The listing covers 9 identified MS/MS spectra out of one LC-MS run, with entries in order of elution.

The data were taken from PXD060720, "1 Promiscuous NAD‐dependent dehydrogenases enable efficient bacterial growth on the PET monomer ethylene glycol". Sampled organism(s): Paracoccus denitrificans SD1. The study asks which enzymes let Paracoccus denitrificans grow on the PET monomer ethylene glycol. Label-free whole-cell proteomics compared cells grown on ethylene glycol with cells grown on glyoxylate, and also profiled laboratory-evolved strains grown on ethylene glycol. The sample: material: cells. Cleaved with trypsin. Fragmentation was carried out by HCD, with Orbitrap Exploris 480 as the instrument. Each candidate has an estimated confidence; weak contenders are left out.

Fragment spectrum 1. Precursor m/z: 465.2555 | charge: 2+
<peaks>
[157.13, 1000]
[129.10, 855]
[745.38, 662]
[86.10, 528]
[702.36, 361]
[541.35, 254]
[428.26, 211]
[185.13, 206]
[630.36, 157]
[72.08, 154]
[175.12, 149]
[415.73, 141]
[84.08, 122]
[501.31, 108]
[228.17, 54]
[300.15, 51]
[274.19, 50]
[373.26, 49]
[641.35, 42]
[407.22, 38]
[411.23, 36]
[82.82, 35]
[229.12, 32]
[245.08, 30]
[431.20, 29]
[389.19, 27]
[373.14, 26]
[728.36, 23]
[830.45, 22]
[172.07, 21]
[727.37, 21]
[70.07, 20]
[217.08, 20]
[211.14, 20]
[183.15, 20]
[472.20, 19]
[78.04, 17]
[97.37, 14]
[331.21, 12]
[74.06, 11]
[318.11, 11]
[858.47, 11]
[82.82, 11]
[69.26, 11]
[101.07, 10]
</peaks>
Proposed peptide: AIDEQVVR [very strong, 99%]
What each peak is: 175.12 is y1, 274.19 is y2, 373.26 is y3, 501.31 is y4, 630.36 is y5, 745.38 is y6, 858.47 is y7, 185.13 is b2, 300.15 is b3, 727.37 is y6-H2O, 728.36 is y6-NH3, 157.13 is a2, 217.08 is internal DE-CO, 229.12 is internal ID, 245.08 is internal DE, 373.14 is internal DEQ, 472.20 is internal DEQV, 72.08 is Imm-V, 86.10 is Imm-L/I, 101.07 is Imm-Q

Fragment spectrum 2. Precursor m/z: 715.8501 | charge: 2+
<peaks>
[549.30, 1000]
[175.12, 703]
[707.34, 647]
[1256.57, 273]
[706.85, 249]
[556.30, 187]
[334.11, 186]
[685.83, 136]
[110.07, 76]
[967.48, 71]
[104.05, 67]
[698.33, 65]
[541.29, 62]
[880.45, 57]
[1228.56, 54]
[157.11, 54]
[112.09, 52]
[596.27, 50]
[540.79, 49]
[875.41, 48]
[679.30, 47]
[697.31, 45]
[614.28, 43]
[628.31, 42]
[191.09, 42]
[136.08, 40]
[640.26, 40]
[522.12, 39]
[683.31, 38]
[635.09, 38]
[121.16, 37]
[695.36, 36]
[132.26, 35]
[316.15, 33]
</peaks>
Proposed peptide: MSDLSANRPFHR [strong, 90%]
What each peak is: 175.12 is y1, 556.30 is y4, 549.30 is y9 2+, 334.11 is b3, 875.41 is b8, 1256.57 is b11, 157.11 is y1-H2O, 695.36 is y5-NH3, 880.45 is y7-NH3, 967.48 is y8-NH3, 540.79 is y9-NH3 2+, 191.09 is a2, 706.85 is parent-H2O 2+, 707.34 is parent-NH3 2+, 316.15 is internal SDL, 104.05 is Imm-M, 110.07 is Imm-H, 112.09 is Imm-R-NH3, 541.29 is y9-NH3 2+ iso1

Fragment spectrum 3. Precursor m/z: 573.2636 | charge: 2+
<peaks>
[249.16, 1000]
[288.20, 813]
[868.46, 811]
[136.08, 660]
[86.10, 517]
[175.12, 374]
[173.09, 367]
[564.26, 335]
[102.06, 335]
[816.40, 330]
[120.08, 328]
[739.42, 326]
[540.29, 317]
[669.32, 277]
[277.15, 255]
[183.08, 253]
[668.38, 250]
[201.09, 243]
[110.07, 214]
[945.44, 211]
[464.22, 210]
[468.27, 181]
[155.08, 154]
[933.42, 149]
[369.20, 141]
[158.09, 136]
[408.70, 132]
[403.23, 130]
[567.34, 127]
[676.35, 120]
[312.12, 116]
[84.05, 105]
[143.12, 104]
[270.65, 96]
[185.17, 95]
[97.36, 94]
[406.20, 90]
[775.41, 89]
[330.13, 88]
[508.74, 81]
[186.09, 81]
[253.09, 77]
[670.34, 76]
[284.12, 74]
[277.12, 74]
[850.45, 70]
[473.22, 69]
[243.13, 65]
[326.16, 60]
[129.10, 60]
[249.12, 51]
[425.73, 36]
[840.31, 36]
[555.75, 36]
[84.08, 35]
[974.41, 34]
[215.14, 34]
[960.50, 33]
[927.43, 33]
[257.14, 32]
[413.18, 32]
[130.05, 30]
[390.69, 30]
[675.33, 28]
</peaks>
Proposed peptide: EAEFEHDLR [very strong, 99%]
What each peak is: 175.12 is y1, 288.20 is y2, 403.23 is y3, 540.29 is y4, 270.65 is y4 2+, 816.40 is y6, 408.70 is y6 2+, 945.44 is y7, 473.22 is y7 2+, 508.74 is y8 2+, 201.09 is b2, 330.13 is b3, 158.09 is y1-NH3, 326.16 is y5-H2O 2+, 927.43 is y7-H2O, 464.22 is y7-H2O 2+, 183.08 is b2-H2O, 312.12 is b3-H2O, 840.31 is b7-H2O, 102.06 is a1, 173.09 is a2, 564.26 is parent-H2O 2+, 249.12 is internal EF-CO, 253.09 is internal HD, 277.12 is internal EF, 84.05 is Imm-E-H2O, 86.10 is Imm-L/I, 110.07 is Imm-H, 120.08 is Imm-F
Apparently also in the isolation window: YIEATVVGHR, charge 2, m/z 572.81; its peaks: 277.15 is b2, 369.20 is y3, 406.20 is b3, 468.27 is y4, 567.34 is y5, 668.38 is y6, 739.42 is y7, 868.46 is y8

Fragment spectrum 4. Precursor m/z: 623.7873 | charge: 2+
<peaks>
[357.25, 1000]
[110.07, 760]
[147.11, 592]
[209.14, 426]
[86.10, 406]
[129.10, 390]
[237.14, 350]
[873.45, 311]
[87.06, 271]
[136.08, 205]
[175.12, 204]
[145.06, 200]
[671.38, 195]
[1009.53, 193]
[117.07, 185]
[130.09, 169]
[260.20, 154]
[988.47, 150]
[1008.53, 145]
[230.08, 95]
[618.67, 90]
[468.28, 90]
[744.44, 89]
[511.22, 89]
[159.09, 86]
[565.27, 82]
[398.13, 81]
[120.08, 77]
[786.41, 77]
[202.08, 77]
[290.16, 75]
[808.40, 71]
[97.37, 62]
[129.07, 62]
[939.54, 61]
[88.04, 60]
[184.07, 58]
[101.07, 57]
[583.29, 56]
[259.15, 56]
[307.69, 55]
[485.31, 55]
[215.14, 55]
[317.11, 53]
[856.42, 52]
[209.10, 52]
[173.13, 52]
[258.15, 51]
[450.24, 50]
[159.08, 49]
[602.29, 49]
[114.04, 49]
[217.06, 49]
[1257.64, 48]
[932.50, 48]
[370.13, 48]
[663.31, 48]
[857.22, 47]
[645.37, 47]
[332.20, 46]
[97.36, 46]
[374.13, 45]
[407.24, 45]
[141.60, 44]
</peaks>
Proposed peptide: GSNDSDWQPLK [very strong, 99%]
What each peak is: 147.11 is y1, 260.20 is y2, 357.25 is y3, 485.31 is y4, 671.38 is y5, 786.41 is y6, 873.45 is y7, 988.47 is y8, 145.06 is b2, 374.13 is b4, 129.10 is y1-H2O, 130.09 is y1-NH3, 468.28 is y4-NH3, 856.42 is y7-NH3, 117.07 is a2, 184.07 is internal SN-H2O, 202.08 is internal SN, 230.08 is internal ND, 317.11 is internal SND, 86.10 is Imm-L/I, 87.06 is Imm-N, 88.04 is Imm-D, 101.07 is Imm-Q, 159.09 is Imm-W

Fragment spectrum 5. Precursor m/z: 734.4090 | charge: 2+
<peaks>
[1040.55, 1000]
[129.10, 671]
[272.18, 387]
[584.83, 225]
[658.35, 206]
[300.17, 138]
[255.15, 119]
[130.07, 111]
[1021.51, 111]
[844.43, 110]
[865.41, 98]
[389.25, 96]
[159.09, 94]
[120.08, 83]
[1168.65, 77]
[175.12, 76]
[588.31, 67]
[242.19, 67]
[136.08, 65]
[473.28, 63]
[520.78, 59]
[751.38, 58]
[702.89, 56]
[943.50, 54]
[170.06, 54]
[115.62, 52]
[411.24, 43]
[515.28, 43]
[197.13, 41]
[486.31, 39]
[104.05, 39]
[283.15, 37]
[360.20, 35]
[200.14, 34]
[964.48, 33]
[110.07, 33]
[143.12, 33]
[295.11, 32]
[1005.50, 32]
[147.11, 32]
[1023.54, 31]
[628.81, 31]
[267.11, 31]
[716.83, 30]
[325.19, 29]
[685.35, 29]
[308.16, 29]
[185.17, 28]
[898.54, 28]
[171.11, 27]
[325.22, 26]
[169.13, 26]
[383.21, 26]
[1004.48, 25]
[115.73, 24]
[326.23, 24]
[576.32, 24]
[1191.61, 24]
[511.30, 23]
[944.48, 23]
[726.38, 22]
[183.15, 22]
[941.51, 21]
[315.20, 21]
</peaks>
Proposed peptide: WLKPVWPGDTLR [very strong, 99%]
What each peak is: 175.12 is y1, 389.25 is y3, 658.35 is y6, 844.43 is y7, 943.50 is y8, 1040.55 is y9, 520.78 is y9 2+, 1168.65 is y10, 584.83 is y10 2+, 300.17 is b2, 576.32 is y10-NH3 2+, 411.24 is b3-NH3, 272.18 is a2, 169.13 is internal PV-CO, 197.13 is internal PV, 242.19 is internal LK, 325.22 is internal KPV, 383.21 is internal PVW, 511.30 is internal KPVW, 159.09 is Imm-W

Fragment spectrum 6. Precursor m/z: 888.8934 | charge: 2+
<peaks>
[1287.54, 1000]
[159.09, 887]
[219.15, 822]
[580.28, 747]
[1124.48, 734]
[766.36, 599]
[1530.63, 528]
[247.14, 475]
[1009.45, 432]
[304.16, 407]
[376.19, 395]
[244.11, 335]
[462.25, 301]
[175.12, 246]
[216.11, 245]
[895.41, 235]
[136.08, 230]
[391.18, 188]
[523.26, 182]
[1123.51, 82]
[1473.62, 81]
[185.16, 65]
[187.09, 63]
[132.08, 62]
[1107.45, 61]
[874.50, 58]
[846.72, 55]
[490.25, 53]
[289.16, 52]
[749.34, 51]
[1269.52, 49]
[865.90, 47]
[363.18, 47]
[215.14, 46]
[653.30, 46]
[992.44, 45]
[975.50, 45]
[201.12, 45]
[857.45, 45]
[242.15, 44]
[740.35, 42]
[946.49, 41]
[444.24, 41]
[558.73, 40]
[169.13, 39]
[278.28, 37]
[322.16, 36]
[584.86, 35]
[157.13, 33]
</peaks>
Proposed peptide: VFGWYDNEWGFSNR [very strong, 99%]
What each peak is: 175.12 is y1, 289.16 is y2, 376.19 is y3, 523.26 is y4, 580.28 is y5, 766.36 is y6, 895.41 is y7, 1009.45 is y8, 1124.48 is y9, 1287.54 is y10, 1473.62 is y11, 1530.63 is y12, 247.14 is b2, 304.16 is b3, 490.25 is b4, 749.34 is y6-NH3, 1107.45 is y9-NH3, 1269.52 is y10-H2O, 219.15 is a2, 462.25 is a4, 216.11 is internal GW-CO, 244.11 is internal GW, 391.18 is internal FGW, 136.08 is Imm-Y, 159.09 is Imm-W

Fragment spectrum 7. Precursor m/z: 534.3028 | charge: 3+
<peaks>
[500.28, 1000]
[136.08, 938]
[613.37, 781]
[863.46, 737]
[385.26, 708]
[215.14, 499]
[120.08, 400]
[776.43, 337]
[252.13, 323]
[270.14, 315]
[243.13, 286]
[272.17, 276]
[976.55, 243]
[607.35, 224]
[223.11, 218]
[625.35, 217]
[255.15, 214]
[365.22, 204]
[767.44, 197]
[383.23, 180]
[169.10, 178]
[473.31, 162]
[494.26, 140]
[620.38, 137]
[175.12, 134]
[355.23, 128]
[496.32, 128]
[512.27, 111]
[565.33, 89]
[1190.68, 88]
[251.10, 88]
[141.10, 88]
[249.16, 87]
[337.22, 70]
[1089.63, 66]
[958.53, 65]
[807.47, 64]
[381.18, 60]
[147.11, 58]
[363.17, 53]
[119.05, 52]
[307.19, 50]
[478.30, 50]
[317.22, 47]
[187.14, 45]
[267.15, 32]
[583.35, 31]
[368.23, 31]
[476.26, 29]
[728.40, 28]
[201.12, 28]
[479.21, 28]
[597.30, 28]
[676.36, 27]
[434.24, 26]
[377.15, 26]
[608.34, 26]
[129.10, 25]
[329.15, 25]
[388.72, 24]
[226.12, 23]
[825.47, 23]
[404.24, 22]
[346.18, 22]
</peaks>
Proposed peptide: IEPATILSYLDLPR [very strong, 99%]
What each peak is: 175.12 is y1, 272.17 is y2, 385.26 is y3, 500.28 is y4, 613.37 is y5, 307.19 is y5 2+, 776.43 is y6, 388.72 is y6 2+, 863.46 is y7, 976.55 is y8, 1089.63 is y9, 1190.68 is y10, 243.13 is b2, 512.27 is b5, 625.35 is b6, 825.47 is b8, 255.15 is y2-NH3, 368.23 is y3-NH3, 958.53 is y8-H2O, 494.26 is b5-H2O, 607.35 is b6-H2O, 807.47 is b8-H2O, 215.14 is a2, 141.10 is internal PA-CO, 169.10 is internal PA, 201.12 is internal LS, 223.11 is internal SY-CO, 251.10 is internal SY, 252.13 is internal PAT-H2O, 270.14 is internal PAT, 383.23 is internal PATI, 479.21 is internal SYLD, 496.32 is internal PATIL, 583.35 is internal PATILS, 136.08 is Imm-Y

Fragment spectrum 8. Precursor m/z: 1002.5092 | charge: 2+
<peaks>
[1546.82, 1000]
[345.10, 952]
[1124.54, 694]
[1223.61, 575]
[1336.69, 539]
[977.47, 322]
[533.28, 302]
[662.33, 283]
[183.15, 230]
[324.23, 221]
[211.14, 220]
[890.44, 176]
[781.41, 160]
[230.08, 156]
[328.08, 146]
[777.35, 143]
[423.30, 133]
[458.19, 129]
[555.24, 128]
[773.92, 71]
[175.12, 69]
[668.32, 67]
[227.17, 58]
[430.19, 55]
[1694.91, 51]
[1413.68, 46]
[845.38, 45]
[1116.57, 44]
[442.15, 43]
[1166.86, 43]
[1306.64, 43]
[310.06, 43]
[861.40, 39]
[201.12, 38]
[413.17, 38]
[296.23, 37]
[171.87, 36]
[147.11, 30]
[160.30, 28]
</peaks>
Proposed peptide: DNDLPIIVFSLDEPGGFR [very strong, 99%]
What each peak is: 175.12 is y1, 533.28 is y5, 662.33 is y6, 777.35 is y7, 890.44 is y8, 977.47 is y9, 1124.54 is y10, 1223.61 is y11, 1336.69 is y12, 1546.82 is y14, 773.92 is y14 2+, 230.08 is b2, 345.10 is b3, 458.19 is b4, 555.24 is b5, 668.32 is b6, 781.41 is b7, 328.08 is b3-NH3, 430.19 is a4, 183.15 is internal LP-CO, 201.12 is internal SL, 211.14 is internal LP, 227.17 is internal II, 324.23 is internal LPI, 423.30 is internal PIIV

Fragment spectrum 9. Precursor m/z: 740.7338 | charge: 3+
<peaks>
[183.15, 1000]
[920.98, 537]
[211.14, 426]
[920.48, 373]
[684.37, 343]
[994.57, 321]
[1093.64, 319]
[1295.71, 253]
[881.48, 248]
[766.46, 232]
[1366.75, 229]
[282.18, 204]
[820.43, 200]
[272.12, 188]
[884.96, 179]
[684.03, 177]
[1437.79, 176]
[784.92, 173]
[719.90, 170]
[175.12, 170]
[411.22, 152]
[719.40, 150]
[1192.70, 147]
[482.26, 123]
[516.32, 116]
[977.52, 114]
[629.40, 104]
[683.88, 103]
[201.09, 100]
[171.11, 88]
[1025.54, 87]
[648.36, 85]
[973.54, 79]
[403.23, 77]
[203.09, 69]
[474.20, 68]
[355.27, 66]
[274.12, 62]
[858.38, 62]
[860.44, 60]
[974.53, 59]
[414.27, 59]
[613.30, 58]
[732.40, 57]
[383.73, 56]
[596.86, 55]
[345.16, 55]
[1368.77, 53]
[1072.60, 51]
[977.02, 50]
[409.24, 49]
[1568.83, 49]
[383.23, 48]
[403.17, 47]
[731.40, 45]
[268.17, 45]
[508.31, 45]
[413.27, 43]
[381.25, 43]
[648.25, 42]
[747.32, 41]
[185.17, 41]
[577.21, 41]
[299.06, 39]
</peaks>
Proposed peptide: AVPIAEAMAACVVLDHLLLDR [strong, 90%]
What each peak is: 175.12 is y1, 403.23 is y3, 516.32 is y4, 629.40 is y5, 766.46 is y6, 383.73 is y6 2+, 881.48 is y7, 994.57 is y8, 1093.64 is y9, 1192.70 is y10, 596.86 is y10 2+, 1295.71 is y11, 648.36 is y11 2+, 1366.75 is y12, 683.88 is y12 2+, 1437.79 is y13, 719.40 is y13 2+, 1568.83 is y14, 784.92 is y14 2+, 820.43 is y15 2+, 884.96 is y16 2+, 920.48 is y17 2+, 977.02 is y18 2+, 1025.54 is y19 2+, 684.03 is y19 3+, 171.11 is b2, 268.17 is b3, 381.25 is b4, 183.15 is internal PI-CO, 201.09 is internal AE, 203.09 is internal AM, 211.14 is internal PI, 272.12 is internal AEA, 274.12 is internal AMA, 282.18 is internal PIA, 345.16 is internal AMAA, 403.17 is internal AEAM, 411.22 is internal PIAE, 482.26 is internal PIAEA, 613.30 is internal PIAEAM, 684.37 is y19 3+ iso1, 719.90 is y13 2+ iso1, 920.98 is y17 2+ iso1, 977.52 is y18 2+ iso1